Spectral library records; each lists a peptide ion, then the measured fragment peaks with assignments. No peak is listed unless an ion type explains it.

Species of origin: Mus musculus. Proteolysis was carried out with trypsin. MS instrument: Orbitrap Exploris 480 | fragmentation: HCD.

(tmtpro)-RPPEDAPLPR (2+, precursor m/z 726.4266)
158.094 6 y1-17
175.120 30 y1
255.148 39 y2-17
272.174 13 y2
305.217 11 cleaved tag
450.253 9 b5(2+)
461.321 19 b1
482.313 7 y4
496.269 5 y9(2+)
536.323 5 y5-17
553.351 100 y5
590.841 11 b8(2+)
668.378 6 y6
717.911 41 precursor-17(2+)
784.469 6 b4
882.474 6 b5-17
899.500 70 b5
970.538 7 b6
974.500 5 y9-17
991.529 49 y9
ID confidence: 0.99

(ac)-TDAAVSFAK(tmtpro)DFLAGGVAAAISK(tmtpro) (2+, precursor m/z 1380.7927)
241.084 15 b2-18
302.137 10 a3
305.216 32 cleaved tag
330.132 100 b3
401.170 87 b4
451.324 46 y1
500.239 31 b5
538.357 91 y2
569.262 16 b6-18
587.273 9 b6
651.442 44 y3
722.480 35 y4
738.454 9 SFAK(tmtpro) internal
793.518 22 y5
808.499 10 K(tmtpro)DFL internal
864.556 35 y6
1020.647 11 y8
1077.669 39 y9
1131.672 11 y10-17
1148.707 33 y10
1237.690 22 b9
1261.792 21 y11
1352.715 42 b10
1408.860 10 y12
1471.788 10 a11
1499.781 20 b11
1500.785 28 b11 M+1
1523.886 11 y13
1584.878 8 a12
1612.874 24 b12
1613.877 31 b12 M+1
ID confidence: 0.99

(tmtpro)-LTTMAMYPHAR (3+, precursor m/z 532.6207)
136.077 66 immonium Y
158.094 3 y1-17
175.091 6 MA-28 internal
175.120 26 y1
192.113 8 y3(2+)
203.086 6 MA internal
207.126 5 PH-28 internal
209.105 6 HA internal
235.121 26 PH internal
240.640 18 y4(2+)
246.158 11 y2
305.217 14 cleaved tag
306.159 4 PHA internal
322.172 4 y5(2+)
366.191 11 y3-17
383.218 16 y3
390.307 8 a1
398.186 3 YPH internal
418.302 28 b1
463.245 17 y4-17
480.272 100 y4
491.355 2 a2
501.340 15 b2-18
519.350 28 b2
592.403 6 a3
602.389 36 b3-18
620.399 67 b3
626.309 3 y5-17
643.336 41 y5
723.445 8 a4
733.431 7 b4-18
751.441 42 b4
774.378 32 y6
794.485 4 a5
822.478 47 b5
828.388 3 y7-17
845.415 33 y7
953.521 9 b6
976.457 9 y8
ID confidence: 0.99

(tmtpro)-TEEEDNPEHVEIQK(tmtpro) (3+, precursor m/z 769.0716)
199.109 8 PE-28 internal
209.141 17 HV-28 internal
227.105 12 PE internal
230.079 6 DN internal
237.137 15 HV internal
305.216 13 cleaved tag
348.170 8 EHV-18 internal
364.165 12 PEH internal
366.181 9 EHV internal
406.266 9 b1
451.324 42 y1
529.325 13 y6(2+)
535.310 17 b2
561.374 7 y2-18
562.357 15 y2-17
579.384 49 y2
592.277 6 PEHVE internal
642.374 7 y8(2+)
664.354 22 b3
684.805 7 b9-17(2+)
692.469 46 y3
693.317 41 b9(2+)
742.852 13 b10(2+)
793.399 18 b4
803.502 11 y4-18
807.373 28 b11(2+)
821.513 79 y4
863.917 4 b12(2+)
864.418 6 b12(2+) M+1
890.415 5 b5-18
908.425 68 b5
920.583 40 y5
994.475 11 a6
1004.456 6 b6-18
1005.444 9 b6-17
1022.469 100 b6
1057.642 19 y6
1119.522 5 b7
1186.684 4 y7
1220.568 11 a8
1231.542 8 b8-17
1248.566 72 b8
1283.737 6 y8
1385.625 5 b9
ID confidence: 0.99

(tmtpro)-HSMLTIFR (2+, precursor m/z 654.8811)
120.082 25 immonium F
158.094 17 y1-17
175.121 100 y1
305.164 19 y2-17
305.216 26 cleaved tag
322.190 10 y2
387.222 15 b4(2+)
414.281 26 a1
428.741 51 b5-18(2+)
435.275 9 y3
437.747 10 b5(2+)
442.277 30 b1
529.310 20 b2
649.410 9 y5
660.351 16 b3
780.451 11 y6
856.475 22 b5-18
867.482 37 y7
874.486 18 b5
969.564 8 b6-18
ID confidence: 0.99

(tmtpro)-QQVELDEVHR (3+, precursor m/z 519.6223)
157.110 3 y1-18
158.094 7 y1-17
175.120 56 y1
201.125 7 VE-28 internal
229.121 5 VE internal
237.137 4 VH internal
245.079 5 DE internal
261.645 4 y4-18(2+)
295.154 17 y2-17
305.217 20 cleaved tag
312.180 18 y2
405.282 10 a1
411.250 11 y3
433.277 83 b1
522.283 6 y4-18
533.342 9 a2
540.293 38 y4
561.336 100 b2
632.410 5 a3
638.294 4 y5-17
655.321 48 y5
660.406 14 b3
768.406 46 y6
789.450 18 b4
879.438 14 y7-18
897.448 43 y7
996.519 9 y8
ID confidence: 0.99